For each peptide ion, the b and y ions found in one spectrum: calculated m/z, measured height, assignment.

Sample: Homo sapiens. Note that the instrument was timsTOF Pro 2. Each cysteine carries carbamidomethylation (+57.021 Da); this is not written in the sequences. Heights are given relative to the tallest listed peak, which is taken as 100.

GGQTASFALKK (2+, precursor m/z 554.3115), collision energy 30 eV
993.57 10.0 (y9)
961.51 22.9 (b10)
865.51 50.2 (y8)
833.42 19.4 (b9)
764.47 100.0 (y7)
720.33 17.9 (b8)
693.43 57.0 (y6)
606.40 16.1 (y5)
502.23 20.4 (b6)
459.33 15.8 (y4)
415.19 9.0 (b5)
388.29 22.6 (y3)
344.16 25.1 (b4)
275.21 46.9 (y2)
243.11 36.2 (b3)

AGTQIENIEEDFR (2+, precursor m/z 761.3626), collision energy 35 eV
1393.66 12.0 (y11)
1347.61 11.2 (b12)
1292.61 21.7 (y10)
1200.54 14.4 (b11)
1164.55 56.2 (y9)
1085.51 20.8 (b10)
1051.47 100.0 (y8)
956.47 6.1 (b9)
922.43 84.2 (y7)
827.43 24.6 (b8)
808.38 19.8 (y6)
714.34 23.8 (b7)
695.30 78.9 (y5)
600.30 39.8 (b6)
566.26 51.9 (y4)
471.26 24.1 (b5)
437.21 15.5 (y3)
358.17 19.8 (b4)
322.19 13.4 (y2)
230.11 2.7 (b3)

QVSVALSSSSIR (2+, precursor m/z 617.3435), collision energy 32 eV
1105.62 10.2 (y11)
1006.55 63.2 (y10)
919.52 21.2 (y9)
859.45 5.1 (b9)
820.45 100.0 (y8)
749.42 55.0 (y7)
685.39 11.5 (b7)
636.33 29.9 (y6)
598.36 12.0 (b6)
549.30 6.9 (y5)
485.27 13.0 (b5)
462.27 13.8 (y4)
414.23 33.3 (b4)
315.17 16.4 (b3)
228.13 14.3 (b2)

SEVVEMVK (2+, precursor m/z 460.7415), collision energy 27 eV
833.44 30.1 (y7)
774.37 37.4 (b7)
704.40 100.0 (y6)
605.33 51.2 (y5)
544.26 42.3 (b5)
506.26 24.4 (y4)
415.22 82.1 (b4)
316.15 36.6 (b3)

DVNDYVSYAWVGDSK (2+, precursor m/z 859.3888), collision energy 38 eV
1484.63 61.7 (b13)
1389.63 18.3 (y12)
1312.58 9.2 (b11)
1274.61 49.2 (y11)
1213.52 25.0 (b10)
1111.54 45.0 (y10)
1027.44 48.3 (b9)
1012.47 47.5 (y9)
956.40 17.5 (b8)
925.44 44.2 (y8)
793.34 65.8 (b7)
762.38 36.7 (y7)
706.30 46.7 (b6)
691.34 42.5 (y6)
607.24 84.2 (b5)
505.26 91.7 (y5)
444.17 88.3 (b4)
406.19 100.0 (y4)
349.17 19.2 (y3)
329.15 80.0 (b3)
215.10 50.8 (b2)

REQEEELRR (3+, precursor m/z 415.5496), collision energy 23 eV
801.34 36.1 (b6)
672.29 20.1 (b5)
544.77 61.1 (y8++)
543.25 61.1 (b4)
535.76 35.4 (b8++)
480.25 50.7 (y7++)
444.30 24.3 (y3)
416.22 100.0 (y6++)
414.21 29.9 (b3)
351.70 55.6 (y5++)
287.18 52.8 (y4++)
222.66 62.5 (y3++)

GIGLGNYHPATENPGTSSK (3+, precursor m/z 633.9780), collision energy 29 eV
1324.63 28.2 (b13)
1210.59 57.7 (b12)
1088.52 14.7 (y11)
865.41 100.0 (y17++)
836.90 53.2 (y16++)
812.40 28.2 (b8)
780.36 59.0 (y15++)
751.85 42.9 (y14++)
576.30 41.0 (y6)
398.24 37.8 (b5)
228.13 37.8 (b3)